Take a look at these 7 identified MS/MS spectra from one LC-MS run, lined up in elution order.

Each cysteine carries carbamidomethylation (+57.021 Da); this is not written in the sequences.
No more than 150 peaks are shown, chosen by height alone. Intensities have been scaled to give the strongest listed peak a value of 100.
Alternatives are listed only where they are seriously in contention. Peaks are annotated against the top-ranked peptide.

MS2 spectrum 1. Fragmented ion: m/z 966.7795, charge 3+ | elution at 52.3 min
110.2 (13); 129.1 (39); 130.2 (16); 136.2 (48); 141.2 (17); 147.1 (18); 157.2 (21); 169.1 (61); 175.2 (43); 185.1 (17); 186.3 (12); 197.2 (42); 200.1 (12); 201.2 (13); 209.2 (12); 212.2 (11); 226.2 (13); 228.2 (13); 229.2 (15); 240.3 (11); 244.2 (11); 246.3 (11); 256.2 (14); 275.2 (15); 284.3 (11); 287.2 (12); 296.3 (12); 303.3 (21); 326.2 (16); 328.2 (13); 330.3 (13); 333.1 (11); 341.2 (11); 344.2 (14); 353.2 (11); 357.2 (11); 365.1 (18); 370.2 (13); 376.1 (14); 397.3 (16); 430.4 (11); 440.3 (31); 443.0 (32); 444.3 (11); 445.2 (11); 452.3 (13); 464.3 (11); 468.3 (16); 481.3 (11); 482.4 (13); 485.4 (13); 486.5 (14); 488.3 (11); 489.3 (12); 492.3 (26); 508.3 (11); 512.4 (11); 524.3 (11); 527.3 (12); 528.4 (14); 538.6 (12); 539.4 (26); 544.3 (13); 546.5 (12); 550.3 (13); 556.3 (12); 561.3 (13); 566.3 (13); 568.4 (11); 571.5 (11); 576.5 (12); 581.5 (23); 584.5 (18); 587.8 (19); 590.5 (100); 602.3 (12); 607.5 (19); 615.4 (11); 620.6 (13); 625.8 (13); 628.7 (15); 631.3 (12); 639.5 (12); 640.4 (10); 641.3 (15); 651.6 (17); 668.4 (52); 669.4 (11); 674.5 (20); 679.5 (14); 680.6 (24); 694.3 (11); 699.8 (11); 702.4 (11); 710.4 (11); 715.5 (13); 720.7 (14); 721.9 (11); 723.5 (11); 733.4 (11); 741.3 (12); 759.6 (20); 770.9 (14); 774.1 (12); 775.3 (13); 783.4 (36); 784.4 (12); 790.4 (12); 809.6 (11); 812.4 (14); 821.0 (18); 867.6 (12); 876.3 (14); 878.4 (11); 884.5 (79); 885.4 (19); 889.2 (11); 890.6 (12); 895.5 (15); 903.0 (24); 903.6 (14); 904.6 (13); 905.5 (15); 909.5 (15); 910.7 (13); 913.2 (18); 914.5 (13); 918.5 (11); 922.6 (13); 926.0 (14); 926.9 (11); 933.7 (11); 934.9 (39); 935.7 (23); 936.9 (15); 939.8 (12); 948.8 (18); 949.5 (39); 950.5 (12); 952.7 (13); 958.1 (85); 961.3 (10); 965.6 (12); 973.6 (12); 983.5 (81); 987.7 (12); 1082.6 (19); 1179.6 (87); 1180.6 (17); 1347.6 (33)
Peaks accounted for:
m/z 175.2: y1 +R
m/z 303.3: y2 +Q
m/z 440.3: y3 +H
m/z 539.4: y4 +V
m/z 668.4: y5 +E
m/z 783.4: y6 +D
m/z 884.5: y7 +T
m/z 443.0: y7(2+)
m/z 983.5: y8 +V
m/z 1082.6: y9 +V
m/z 1179.6: y10 +P
m/z 590.5: y10(2+)
m/z 1347.6: y12 +PA
m/z 157.2: b2 +VG
m/z 949.5: b21-H2O(2+)
m/z 129.1: a2
m/z 244.2: a3
m/z 136.2: imm Y
m/z 669.4: y5+i
m/z 784.4: y6+i
m/z 885.4: y7+i
Match: VGDADTGPNTGGMGAYSPAPVVTDEVHQR, 0.90
Chemical formula: C121H188N36O45S; Explained intensity: 30%; Neutral mass: 2897.317 Da

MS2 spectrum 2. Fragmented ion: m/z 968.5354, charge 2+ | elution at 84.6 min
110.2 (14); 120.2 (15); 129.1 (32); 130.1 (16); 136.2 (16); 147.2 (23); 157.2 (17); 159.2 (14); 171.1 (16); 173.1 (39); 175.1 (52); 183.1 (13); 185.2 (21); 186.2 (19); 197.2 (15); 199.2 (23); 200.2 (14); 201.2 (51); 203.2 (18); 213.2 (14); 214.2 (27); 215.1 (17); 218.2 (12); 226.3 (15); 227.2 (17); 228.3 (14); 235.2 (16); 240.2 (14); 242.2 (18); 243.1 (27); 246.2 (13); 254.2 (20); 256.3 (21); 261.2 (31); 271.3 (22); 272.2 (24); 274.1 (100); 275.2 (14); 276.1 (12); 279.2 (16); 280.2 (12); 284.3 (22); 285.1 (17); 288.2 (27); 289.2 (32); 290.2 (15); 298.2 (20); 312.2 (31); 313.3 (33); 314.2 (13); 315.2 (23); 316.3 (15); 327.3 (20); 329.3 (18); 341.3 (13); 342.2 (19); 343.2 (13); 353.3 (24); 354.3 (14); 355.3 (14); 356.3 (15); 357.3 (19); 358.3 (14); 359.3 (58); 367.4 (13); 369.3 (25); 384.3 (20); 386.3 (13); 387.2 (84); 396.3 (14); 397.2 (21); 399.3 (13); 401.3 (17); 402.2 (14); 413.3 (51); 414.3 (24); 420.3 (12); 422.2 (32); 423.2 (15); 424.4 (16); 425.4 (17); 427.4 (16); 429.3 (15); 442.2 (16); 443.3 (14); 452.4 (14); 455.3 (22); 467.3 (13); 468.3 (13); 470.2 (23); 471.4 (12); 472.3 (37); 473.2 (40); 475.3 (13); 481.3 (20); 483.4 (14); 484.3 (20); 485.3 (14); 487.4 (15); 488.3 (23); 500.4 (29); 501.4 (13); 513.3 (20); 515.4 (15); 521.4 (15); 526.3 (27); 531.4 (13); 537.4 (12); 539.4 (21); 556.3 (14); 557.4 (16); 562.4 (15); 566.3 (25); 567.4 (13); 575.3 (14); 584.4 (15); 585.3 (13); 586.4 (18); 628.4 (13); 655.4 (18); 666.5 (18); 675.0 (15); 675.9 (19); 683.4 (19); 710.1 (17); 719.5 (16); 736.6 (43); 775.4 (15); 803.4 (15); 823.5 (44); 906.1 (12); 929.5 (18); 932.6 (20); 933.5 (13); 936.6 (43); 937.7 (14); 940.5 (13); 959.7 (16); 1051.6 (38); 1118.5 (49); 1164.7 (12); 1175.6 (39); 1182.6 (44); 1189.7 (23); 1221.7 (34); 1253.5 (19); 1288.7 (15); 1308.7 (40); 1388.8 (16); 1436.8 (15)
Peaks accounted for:
m/z 312.2: y2 +HR
m/z 413.3: y3 +T
m/z 736.6: y6 +PII
m/z 823.5: y7 +S
m/z 936.6: y8 +L
m/z 1051.6: y9 +D
m/z 1164.7: y10 +L
m/z 1221.7: y11 +G
m/z 1308.7: y12 +S
m/z 1436.8: y13 +Q
m/z 203.2: b2 +MA
m/z 274.1: b3 +A
m/z 387.2: b4 +L
m/z 500.4: b5 +I
m/z 628.4: b6 +Q
m/z 1182.6: b12-H2O
m/z 246.2: a3
m/z 472.3: a5
m/z 175.1: y1 or a2
m/z 526.3: y4 or y9(2+)
m/z 959.7: precursor-H2O(2+)
m/z 110.2: imm H
m/z 937.7: y8+i
Match: MAALIQSGLDLSPIITHR, 0.99
Chemical formula: C85H146N24O25S; Explained intensity: 25%; Neutral mass: 1935.056 Da

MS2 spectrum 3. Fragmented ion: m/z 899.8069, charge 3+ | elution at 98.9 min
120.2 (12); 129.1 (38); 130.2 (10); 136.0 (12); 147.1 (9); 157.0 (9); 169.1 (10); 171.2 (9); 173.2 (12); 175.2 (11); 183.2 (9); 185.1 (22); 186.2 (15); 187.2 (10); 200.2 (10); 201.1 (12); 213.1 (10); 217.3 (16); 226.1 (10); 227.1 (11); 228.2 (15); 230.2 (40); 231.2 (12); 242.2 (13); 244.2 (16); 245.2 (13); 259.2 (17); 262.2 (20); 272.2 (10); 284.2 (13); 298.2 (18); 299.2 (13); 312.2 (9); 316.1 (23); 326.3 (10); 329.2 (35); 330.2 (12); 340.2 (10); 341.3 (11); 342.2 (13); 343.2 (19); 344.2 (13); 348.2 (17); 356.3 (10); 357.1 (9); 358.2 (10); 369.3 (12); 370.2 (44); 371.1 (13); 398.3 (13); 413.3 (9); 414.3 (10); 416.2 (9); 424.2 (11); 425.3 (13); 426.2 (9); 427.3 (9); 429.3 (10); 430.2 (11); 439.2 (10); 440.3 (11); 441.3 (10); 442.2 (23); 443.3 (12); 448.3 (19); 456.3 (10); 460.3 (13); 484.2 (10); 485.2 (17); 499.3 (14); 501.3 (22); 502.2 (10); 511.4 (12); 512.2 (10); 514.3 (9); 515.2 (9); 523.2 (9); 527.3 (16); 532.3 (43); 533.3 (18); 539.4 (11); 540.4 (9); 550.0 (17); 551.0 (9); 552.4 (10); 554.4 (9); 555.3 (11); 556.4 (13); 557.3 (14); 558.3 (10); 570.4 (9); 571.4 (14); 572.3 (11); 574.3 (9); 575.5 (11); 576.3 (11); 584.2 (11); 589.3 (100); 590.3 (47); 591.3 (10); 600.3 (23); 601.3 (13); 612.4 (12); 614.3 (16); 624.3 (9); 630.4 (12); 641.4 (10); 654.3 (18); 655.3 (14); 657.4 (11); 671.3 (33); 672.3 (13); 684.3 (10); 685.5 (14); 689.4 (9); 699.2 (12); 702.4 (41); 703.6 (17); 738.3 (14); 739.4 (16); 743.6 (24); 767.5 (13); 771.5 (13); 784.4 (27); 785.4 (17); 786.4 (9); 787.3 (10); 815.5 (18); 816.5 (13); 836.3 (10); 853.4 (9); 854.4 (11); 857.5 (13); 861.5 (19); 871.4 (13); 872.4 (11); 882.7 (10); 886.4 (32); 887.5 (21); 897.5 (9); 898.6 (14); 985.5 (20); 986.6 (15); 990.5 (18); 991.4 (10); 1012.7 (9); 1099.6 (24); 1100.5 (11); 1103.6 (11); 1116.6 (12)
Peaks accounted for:
m/z 147.1: y1 +K
m/z 348.2: y4 +GSG
m/z 532.3: y6 +PS
m/z 589.3: y7 +G
m/z 702.4: y8 +L
m/z 815.5: y9 +L
m/z 886.4: y10 +A
m/z 985.5: y11 +V
m/z 1116.6: y12 +M
m/z 743.6: y16(2+)
m/z 230.2: b2 +TQ
m/z 329.2: b3 +V
m/z 442.2: b4 +L
m/z 556.4: b5 +N
m/z 671.3: b6 +D
m/z 784.4: b7 +I
m/z 871.4: b8 +S
m/z 1099.6: b10 +LD
m/z 129.1: y1-H2O
m/z 514.3: y6-H2O
m/z 424.2: b4-H2O
m/z 425.3: b4-NH3
m/z 654.3: b6-NH3
m/z 853.4: b8-H2O
m/z 854.4: b8-NH3
m/z 533.3: y6+i
m/z 590.3: y7+i
m/z 672.3: b6+i
m/z 703.6: y8+i
m/z 785.4: b7+i
m/z 887.5: y10+i
m/z 986.6: y11+i
m/z 1100.5: b10+i
Match: TQVLNDISLDIPSGQMVALLGPSGSGK, 0.99
Chemical formula: C116H197N31O40S; Explained intensity: 35%; Neutral mass: 2696.399 Da

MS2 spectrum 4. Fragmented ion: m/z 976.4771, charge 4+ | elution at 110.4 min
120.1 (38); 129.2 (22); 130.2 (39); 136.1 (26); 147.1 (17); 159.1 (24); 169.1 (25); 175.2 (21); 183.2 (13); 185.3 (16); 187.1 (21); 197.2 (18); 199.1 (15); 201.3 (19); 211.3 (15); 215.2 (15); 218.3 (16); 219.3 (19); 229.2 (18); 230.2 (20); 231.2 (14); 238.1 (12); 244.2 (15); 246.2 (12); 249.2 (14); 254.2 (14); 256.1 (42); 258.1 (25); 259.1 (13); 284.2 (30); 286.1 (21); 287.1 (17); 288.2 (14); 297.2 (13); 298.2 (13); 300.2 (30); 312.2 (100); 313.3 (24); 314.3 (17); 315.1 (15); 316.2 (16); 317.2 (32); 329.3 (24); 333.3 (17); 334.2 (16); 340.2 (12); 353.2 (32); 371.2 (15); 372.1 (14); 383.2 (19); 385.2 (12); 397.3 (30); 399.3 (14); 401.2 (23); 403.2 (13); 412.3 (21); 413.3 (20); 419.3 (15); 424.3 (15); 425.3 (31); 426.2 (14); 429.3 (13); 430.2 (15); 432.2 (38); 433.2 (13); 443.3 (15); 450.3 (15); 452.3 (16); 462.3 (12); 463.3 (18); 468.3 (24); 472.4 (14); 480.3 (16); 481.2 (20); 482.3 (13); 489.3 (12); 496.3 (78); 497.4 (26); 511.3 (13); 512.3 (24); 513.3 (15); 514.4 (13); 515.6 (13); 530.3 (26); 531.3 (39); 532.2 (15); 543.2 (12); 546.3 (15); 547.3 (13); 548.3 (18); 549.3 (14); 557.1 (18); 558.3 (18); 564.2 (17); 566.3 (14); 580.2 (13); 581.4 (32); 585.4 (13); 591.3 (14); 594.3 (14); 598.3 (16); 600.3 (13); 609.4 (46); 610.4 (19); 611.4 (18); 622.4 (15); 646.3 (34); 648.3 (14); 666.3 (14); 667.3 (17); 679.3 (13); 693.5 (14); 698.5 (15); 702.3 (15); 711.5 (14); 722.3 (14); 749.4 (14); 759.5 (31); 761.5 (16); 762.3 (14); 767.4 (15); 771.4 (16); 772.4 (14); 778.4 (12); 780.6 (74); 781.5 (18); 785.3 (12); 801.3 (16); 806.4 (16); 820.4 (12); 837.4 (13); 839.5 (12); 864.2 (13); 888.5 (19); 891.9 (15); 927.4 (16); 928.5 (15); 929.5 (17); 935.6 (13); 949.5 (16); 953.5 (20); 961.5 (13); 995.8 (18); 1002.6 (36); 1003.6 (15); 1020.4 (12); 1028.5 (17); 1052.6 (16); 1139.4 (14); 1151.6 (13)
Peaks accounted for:
m/z 175.2: y1 +R
m/z 246.2: y2 +A
m/z 317.2: y3 +A
m/z 432.2: y4 +D
m/z 531.3: y5 +V
m/z 646.3: y6 +D
m/z 759.5: y7 +L
m/z 888.5: y8 +E
m/z 1002.6: y9 +N
m/z 780.6: y14(2+)
m/z 548.3: b5
m/z 953.5: b8 +YLE
m/z 229.2: y2-NH3
m/z 300.2: y3-NH3
m/z 316.2: b3-H2O
m/z 530.3: b5-H2O
m/z 806.4: b7-H2O
m/z 120.1: imm F
m/z 136.1: imm Y
m/z 159.1: imm W
m/z 433.2: y4+i
m/z 532.2: y5+i
m/z 1003.6: y9+i
Match: EFGLTYLEGQQPWSVPVDIALPCATQNELDVDAAR, 0.90
Chemical formula: C173H264N44O57S; Explained intensity: 21%; Neutral mass: 3901.879 Da

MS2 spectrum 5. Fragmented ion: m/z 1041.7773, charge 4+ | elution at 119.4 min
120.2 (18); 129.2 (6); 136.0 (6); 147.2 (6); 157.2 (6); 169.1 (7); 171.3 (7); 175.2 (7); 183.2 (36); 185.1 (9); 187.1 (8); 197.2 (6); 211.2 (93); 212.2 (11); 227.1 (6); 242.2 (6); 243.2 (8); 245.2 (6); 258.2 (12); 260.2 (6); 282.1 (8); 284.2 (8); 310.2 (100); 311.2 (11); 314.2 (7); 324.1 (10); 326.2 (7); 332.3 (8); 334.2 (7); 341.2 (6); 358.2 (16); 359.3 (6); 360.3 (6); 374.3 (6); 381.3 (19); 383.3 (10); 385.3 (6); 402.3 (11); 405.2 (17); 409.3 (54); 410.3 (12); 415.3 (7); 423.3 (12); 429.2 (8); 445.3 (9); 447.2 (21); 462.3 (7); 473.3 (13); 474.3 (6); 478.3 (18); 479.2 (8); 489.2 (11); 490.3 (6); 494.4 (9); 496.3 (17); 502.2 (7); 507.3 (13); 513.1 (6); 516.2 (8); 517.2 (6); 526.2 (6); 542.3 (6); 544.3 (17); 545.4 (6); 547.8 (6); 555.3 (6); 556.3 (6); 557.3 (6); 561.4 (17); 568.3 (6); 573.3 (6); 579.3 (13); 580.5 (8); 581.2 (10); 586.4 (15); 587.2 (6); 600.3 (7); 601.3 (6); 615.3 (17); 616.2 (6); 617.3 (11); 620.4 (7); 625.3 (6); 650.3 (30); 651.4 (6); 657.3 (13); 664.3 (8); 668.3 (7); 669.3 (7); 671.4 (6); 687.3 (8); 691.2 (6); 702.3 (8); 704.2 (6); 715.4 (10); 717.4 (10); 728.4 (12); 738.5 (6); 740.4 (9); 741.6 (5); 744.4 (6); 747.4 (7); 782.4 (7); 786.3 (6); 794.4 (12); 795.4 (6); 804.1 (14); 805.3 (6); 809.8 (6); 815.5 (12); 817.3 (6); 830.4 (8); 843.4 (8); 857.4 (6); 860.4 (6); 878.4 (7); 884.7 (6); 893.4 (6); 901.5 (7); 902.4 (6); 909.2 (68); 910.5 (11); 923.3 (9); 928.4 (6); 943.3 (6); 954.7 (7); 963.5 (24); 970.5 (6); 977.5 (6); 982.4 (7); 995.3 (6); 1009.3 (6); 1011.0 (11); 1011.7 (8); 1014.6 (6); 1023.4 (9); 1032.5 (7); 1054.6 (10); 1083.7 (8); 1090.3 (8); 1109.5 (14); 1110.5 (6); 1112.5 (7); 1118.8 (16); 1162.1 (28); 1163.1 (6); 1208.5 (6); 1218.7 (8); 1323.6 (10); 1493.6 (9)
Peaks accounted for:
m/z 147.2: y1 +K
m/z 260.2: y2 +L
m/z 423.3: y3 +Y
m/z 586.4: y4 +Y
m/z 657.3: y5 +A
m/z 794.4: y6 +H
m/z 923.3: y7 +E
m/z 1109.5: y8 +W
m/z 1208.5: y9 +V
m/z 1323.6: y10 +D
m/z 1493.6: y12 +GL
m/z 804.1: y13(2+) +L
m/z 909.2: y15(2+) +PI
m/z 1011.0: y17(2+) +GF
m/z 1054.6: y18(2+) +S
m/z 1090.3: y19(2+) +A
m/z 1118.8: y20(2+) +G
m/z 1162.1: y21(2+) +S
m/z 1218.7: y22(2+) +I
m/z 405.2: y3-H2O
m/z 183.2: b2-H2O
m/z 282.1: b3-H2O
m/z 381.3: b4-H2O
m/z 120.2: imm F
m/z 136.0: imm Y
m/z 795.4: y6+i
m/z 1110.5: y8+i
Match: LSVVSTANQDSPLMGEVISGASGFPILGLDVWEHAYYLK, 0.90
Chemical formula: C190H291N45O58S; Explained intensity: 24%; Neutral mass: 4163.080 Da

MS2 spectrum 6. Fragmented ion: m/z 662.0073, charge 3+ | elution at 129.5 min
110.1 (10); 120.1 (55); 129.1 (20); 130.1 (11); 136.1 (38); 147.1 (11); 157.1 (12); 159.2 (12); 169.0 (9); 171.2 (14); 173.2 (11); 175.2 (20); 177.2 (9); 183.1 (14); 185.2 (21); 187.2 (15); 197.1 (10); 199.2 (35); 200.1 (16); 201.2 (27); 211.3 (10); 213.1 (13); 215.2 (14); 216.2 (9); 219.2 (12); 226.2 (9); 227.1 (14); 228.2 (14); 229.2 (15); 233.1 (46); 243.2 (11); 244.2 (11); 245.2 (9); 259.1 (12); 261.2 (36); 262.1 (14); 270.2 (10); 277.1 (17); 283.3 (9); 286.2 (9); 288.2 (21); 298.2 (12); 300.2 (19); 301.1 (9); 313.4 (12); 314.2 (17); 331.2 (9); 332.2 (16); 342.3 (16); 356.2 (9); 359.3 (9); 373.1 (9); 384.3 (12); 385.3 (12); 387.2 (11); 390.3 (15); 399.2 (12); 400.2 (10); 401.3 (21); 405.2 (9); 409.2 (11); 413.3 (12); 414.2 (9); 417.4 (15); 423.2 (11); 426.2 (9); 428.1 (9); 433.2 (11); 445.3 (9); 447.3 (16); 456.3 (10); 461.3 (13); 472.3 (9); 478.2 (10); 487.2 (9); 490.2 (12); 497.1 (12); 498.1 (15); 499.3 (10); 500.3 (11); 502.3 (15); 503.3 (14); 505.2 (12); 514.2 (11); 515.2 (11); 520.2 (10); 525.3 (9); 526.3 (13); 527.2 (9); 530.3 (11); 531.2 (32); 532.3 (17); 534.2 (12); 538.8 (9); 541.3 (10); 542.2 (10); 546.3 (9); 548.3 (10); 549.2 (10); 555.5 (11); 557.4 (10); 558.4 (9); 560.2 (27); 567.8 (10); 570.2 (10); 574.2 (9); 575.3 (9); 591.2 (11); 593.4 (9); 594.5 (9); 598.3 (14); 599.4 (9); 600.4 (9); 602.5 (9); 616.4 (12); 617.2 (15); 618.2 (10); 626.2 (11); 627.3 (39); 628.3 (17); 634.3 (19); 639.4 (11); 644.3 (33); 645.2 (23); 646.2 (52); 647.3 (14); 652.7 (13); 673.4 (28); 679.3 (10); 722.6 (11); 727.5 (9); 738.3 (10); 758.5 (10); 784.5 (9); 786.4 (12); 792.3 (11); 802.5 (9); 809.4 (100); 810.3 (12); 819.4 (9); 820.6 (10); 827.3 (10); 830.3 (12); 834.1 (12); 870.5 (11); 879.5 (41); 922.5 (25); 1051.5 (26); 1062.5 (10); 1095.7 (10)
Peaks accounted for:
m/z 175.2: y1 +R
m/z 288.2: y2 +I
m/z 531.2: y4 +NE
m/z 646.2: y5 +D
m/z 809.4: y6 +Y
m/z 922.5: y7 +L
m/z 1051.5: y8 +E
m/z 526.3: y8(2+)
m/z 261.2: b2 +LF
m/z 332.2: b3 +A
m/z 445.3: b4 +L
m/z 560.2: b5 +D
m/z 673.4: b6 +L
m/z 786.4: b7 +L
m/z 1062.5: b9 +M(+15.99)E
m/z 727.5: b12(2+) +LYD
m/z 784.5: b13(2+) +N
m/z 157.1: y1-H2O
m/z 270.2: y2-H2O
m/z 314.2: b3-H2O
m/z 233.1: a2
m/z 120.1: imm F
m/z 136.1: imm Y
m/z 647.3: y5+i
m/z 810.3: y6+i
Match: LFALDLLM(+15.99)ELYDNEIR, 0.99
Chemical formula: C90H142N20O28S; Explained intensity: 29%; Neutral mass: 1983.000 Da

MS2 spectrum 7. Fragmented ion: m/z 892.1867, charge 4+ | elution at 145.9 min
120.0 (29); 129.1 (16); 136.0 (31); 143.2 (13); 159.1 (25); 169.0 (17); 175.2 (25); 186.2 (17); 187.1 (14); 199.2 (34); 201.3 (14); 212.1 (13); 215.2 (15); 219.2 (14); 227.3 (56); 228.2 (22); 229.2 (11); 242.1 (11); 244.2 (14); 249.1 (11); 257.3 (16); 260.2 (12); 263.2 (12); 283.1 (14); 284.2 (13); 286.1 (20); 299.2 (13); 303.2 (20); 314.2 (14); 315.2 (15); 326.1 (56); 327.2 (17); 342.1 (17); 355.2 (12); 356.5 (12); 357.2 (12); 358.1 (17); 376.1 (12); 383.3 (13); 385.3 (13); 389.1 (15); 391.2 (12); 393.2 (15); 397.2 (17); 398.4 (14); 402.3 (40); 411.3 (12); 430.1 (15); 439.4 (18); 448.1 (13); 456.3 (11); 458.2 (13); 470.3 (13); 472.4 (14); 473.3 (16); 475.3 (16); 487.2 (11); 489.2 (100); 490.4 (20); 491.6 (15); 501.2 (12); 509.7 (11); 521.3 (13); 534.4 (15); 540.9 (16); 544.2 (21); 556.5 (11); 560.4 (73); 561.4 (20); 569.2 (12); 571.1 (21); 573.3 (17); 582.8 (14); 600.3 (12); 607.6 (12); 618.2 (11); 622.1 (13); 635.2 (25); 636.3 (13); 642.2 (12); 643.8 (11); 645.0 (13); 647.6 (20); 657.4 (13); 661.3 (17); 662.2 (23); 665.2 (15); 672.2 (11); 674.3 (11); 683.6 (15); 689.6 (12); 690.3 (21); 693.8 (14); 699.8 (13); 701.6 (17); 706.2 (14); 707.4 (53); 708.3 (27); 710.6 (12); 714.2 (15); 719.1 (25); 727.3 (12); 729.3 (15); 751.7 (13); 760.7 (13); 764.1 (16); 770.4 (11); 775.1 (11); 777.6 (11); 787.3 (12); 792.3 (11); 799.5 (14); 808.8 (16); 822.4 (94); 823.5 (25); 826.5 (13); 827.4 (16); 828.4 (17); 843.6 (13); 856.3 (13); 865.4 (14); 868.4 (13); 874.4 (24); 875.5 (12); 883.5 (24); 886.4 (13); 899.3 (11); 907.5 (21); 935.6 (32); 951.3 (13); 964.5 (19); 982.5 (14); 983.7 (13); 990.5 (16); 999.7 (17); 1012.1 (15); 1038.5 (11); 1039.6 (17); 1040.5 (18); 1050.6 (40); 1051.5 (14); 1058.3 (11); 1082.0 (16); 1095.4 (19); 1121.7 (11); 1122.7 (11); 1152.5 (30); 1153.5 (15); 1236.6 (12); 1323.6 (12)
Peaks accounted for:
m/z 175.2: y1 +R
m/z 303.2: y2 +Q
m/z 402.3: y3 +V
m/z 489.2: y4 +S
m/z 560.4: y5 +A
m/z 707.4: y6 +F
m/z 822.4: y7 +D
m/z 935.6: y8 +L
m/z 1050.6: y9 +D
m/z 1121.7: y10 +A
m/z 1236.6: y11 +D
m/z 1323.6: y12 +S
m/z 227.3: b2 +LI
m/z 439.4: b4 +VL
m/z 982.5: b10
m/z 385.3: y3-NH3
m/z 199.2: a2
m/z 326.1: b3 or b7(2+)
m/z 120.0: imm F
m/z 490.4: y4+i
m/z 561.4: y5+i
m/z 708.3: y6+i
m/z 823.5: y7+i
m/z 1051.5: y9+i
Match: LIVLGGPAM(+15.99)NIGLGGGAASSM(+15.99)ASGQSDADLDFASVQR, 0.99
Chemical formula: C149H245N43O54S2; Explained intensity: 31%; Neutral mass: 3564.718 Da

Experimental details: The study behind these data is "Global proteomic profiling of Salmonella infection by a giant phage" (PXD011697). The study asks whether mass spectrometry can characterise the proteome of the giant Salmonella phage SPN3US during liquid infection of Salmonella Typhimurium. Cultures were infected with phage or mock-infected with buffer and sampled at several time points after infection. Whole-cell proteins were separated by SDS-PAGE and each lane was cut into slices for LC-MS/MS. Sample details: organism: Salmonella enterica serovar Typhimurium; material: cells; medium: M9CA medium with glucose. Protein cleavage by trypsin. Note that the instrument was Orbitrap Fusion Lumos. Fragments were measured at unit resolution, so match them within 0.5 m/z.